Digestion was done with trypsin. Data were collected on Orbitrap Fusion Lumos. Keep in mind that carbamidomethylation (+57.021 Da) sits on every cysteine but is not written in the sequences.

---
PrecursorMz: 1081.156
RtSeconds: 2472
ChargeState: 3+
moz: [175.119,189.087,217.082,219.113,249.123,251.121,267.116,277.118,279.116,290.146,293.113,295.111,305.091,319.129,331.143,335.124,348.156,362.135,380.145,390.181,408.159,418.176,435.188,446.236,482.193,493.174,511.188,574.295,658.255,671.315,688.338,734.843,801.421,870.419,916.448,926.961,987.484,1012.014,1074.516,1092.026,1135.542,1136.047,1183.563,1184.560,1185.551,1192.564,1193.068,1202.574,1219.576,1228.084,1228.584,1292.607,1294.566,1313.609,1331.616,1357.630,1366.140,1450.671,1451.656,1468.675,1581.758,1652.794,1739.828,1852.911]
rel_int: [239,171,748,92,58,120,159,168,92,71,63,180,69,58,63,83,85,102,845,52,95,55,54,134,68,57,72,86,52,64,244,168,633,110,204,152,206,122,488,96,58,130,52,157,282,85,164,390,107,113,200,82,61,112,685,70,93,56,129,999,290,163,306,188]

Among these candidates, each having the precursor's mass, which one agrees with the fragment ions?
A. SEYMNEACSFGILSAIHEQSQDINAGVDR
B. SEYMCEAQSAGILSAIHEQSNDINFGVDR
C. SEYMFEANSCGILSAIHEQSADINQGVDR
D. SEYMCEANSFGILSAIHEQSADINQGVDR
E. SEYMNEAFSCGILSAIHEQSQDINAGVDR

The answer is C. Match counts for b and y ions: 20 for A, 7 for B, 30 for C, 24 for D and 22 for E.

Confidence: 99%
Assigned peaks: y_1 (175.119), a_2 (189.087), b_2 (217.082), internal-FE-CO (249.123), internal-MF-CO (251.121), internal-YM-CO (267.116), internal-FE (277.118), internal-MF (279.116), y_2 (290.146), internal-EY (293.113), internal-YM (295.111), internal-SCG (305.091), internal-CGI (331.143), internal-FEA (348.156), b_3-H2O (362.135), b_3 (380.145), internal-MFE (408.159), internal-SCGI (418.176), y_4 (446.236), b_4-H2O (493.174), b_4 (511.188), y_5 (574.295), b_5 (658.255), y_6-NH3 (671.315), y_6 (688.338), y_13(2+) (734.843), y_7 (801.421), y_16(2+) (870.419), y_8 (916.448), y_17(2+) (926.961), y_9 (987.484), y_19(2+) (1012.014), y_10 (1074.516), y_20(2+) (1092.026), y_21(2+) (1135.542), y_21(2+)+i (1136.047), y_22-H2O(2+) (1183.563), y_11-H2O (1184.560), y_11-NH3 (1185.551), y_22(2+) (1192.564), y_22(2+)+i (1193.068), y_11 (1202.574), y_23-NH3(2+) (1219.576), y_23(2+) (1228.084), y_23(2+)+i (1228.584), y_24(2+) (1292.607), y_12-H2O (1313.609), y_12 (1331.616), y_25-NH3(2+) (1357.630), y_25(2+) (1366.140), y_13-H2O (1450.671), y_13-NH3 (1451.656), y_13 (1468.675), y_14 (1581.758), y_15 (1652.794), y_16 (1739.828), y_17 (1852.911)